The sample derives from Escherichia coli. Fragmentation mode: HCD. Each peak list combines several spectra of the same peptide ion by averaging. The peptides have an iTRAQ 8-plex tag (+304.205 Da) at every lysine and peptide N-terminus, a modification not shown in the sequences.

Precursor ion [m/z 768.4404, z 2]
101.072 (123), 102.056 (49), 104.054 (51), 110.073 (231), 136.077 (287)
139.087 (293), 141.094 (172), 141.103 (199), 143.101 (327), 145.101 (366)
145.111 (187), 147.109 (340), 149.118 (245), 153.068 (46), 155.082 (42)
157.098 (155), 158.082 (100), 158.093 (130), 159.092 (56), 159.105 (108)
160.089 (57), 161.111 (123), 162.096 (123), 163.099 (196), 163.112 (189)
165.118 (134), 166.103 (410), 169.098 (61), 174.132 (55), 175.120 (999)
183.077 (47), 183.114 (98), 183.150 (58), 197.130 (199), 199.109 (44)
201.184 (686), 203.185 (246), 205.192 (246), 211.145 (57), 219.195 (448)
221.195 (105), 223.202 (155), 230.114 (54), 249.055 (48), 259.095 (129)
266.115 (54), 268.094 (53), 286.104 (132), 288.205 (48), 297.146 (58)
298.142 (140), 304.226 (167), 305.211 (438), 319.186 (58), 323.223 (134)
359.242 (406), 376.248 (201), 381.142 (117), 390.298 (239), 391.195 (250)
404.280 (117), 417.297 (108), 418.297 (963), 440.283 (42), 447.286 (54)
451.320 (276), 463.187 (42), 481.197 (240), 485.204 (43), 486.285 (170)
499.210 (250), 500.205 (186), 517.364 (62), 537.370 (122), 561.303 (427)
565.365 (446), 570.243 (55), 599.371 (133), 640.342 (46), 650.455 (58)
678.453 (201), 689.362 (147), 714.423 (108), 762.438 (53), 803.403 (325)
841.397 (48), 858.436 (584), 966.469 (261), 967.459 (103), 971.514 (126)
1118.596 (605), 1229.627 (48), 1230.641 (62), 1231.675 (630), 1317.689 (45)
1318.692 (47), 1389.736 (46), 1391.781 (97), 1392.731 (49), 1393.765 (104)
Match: IFIPAESDALR 99%
Matched intensity: 32%
From protein: Sensor histidine kinase RcsC (rcsC, P0DMC5)
Stretches of unproven order: P4-E6, S7-D8
Fragment annotation: 102.056 = Imm-E; 158.093 = y1-NH3; 175.120 = y1; 288.205 = y2; 298.142 = int. PAE; 305.211 = tag ion; 359.242 = y3; 418.297 = b1; 500.205 = int. PAESD; 537.370 = a2; 561.303 = y5; 565.365 = b2; 650.455 = a3; 678.453 = b3; 858.436 = y8; 971.514 = y9; 1118.596 = y10